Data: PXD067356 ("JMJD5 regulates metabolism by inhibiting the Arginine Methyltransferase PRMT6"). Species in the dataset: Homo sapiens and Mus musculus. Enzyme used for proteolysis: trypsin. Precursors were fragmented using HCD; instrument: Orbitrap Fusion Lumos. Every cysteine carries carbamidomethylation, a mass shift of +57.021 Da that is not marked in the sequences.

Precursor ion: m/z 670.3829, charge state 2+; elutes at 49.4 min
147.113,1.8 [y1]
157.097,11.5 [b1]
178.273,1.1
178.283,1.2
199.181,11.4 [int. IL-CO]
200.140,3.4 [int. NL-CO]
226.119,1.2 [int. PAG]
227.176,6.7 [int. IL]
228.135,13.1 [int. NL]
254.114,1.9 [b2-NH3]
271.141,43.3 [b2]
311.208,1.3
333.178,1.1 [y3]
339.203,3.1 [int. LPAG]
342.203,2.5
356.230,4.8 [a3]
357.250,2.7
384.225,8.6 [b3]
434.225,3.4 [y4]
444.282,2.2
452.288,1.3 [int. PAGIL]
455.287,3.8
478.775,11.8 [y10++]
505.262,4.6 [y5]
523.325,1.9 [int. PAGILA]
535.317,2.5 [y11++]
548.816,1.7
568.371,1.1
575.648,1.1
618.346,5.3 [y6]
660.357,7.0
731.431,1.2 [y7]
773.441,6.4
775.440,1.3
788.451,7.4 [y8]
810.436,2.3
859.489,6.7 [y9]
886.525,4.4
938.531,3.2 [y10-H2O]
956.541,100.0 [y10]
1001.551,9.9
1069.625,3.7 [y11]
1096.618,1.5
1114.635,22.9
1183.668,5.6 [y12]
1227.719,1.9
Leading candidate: (+43.01)-INLPAGILATGEK, medium